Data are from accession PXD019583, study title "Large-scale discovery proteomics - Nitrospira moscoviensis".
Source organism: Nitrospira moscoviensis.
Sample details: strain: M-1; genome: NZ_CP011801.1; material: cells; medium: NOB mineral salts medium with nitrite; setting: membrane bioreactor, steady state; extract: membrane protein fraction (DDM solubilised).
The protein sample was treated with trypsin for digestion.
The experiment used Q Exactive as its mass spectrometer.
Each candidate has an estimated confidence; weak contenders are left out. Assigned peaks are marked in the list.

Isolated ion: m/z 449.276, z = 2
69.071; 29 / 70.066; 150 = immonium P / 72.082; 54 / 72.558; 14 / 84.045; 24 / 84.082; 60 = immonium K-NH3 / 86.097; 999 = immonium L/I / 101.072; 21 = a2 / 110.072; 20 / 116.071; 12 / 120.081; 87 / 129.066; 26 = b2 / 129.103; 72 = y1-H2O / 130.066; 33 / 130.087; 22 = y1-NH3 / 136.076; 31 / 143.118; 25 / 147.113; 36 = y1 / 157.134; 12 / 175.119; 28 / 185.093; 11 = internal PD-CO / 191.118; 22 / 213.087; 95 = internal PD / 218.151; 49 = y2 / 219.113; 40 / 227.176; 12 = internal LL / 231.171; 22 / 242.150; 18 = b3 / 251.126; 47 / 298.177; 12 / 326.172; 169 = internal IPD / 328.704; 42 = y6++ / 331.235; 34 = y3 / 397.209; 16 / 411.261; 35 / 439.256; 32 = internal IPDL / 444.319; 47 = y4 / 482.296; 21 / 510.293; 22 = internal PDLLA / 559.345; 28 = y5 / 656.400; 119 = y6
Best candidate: AGIPDLLAK, near certain, 99%
PTMs: none
Monoisotopic mass: 896.5331 Da
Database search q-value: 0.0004
Organism: Nitrospira moscoviensis
Neutral mass: 896.537 Da
Residues the ladder does not order: A1-G2